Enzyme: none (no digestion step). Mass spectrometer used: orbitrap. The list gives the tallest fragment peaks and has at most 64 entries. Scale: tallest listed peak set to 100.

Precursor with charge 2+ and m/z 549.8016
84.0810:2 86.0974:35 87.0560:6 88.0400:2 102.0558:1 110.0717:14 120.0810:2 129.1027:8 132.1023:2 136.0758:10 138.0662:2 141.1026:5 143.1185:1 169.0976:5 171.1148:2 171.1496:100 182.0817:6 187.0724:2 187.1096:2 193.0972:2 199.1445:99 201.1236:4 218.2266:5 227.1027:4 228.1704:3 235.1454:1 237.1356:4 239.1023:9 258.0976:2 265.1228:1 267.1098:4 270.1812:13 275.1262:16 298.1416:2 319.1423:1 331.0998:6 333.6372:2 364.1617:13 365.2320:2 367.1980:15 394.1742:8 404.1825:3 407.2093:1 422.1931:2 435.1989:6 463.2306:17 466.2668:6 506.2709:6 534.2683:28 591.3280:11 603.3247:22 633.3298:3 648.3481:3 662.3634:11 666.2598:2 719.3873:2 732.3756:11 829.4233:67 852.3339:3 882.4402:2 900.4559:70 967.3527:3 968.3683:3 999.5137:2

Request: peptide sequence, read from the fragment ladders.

The precursor appears at m/z 549.8016 with charge 2+; its neutral mass is 1097.589 Da.

y series (read from the C-terminus; start 19.018, water plus a proton):
y1 182.0817: +163.0639 = Y
y2 239.1023: +57.0206 = G
y3 367.1980: +128.0957 = K
y4 466.2668: +99.0688 = V
y5 603.3247: +137.0579 = H
y6 732.3756: +129.0509 = E
y7 829.4233: +97.0477 = P
y8 900.4559: +71.0326 = A
y9 999.5137: +99.0578 = V
Step from the final y ion to the whole peptide (MH+): 99.08 = V

Reading from the N-terminal end, the b series starts at a proton (1.007):
b2 199.1445: +198.1372 = possibly V + V
b3 270.1812: +71.0367 = A
b? 633.3298: +363.1486 = a stretch that the mass alone does not identify

VVAPEHVKGY, calculated mass 1097.587 Da, is the peptide that was matched.

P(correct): 99%
Annotation: 182.0817 = y1+ +Y; 239.1023 = y2+ +G; 367.1980 = y3+ +K; 466.2668 = y4+ +V; 603.3247 = y5+ +H; 732.3756 = y6+ +E; 829.4233 = y7+ +P; 900.4559 = y8+ +A; 999.5137 = y9+ +V; 199.1445 = b2+ +VV; 270.1812 = b3+ +A; 633.3298 = b6+ +PEH; 882.4402 = y8-H2O+; 171.1496 = a2+; 141.1026 = internal AP-CO; 143.1185 = internal VA-CO; 169.0976 = internal AP; 171.1148 = internal VA; 227.1027 = internal PE; 228.1704 = internal VK; 237.1356 = internal HV; 267.1098 = internal EH; 298.1416 = internal APE; 364.1617 = internal PEH; 365.2320 = internal HVK; 435.1989 = internal APEH; 463.2306 = internal PEHV; 591.3280 = internal PEHVK; 648.3481 = internal PEHVKG; 84.0810 = K-NH3 immonium; 102.0558 = E immonium; 110.0717 = H immonium; 136.0758 = Y immonium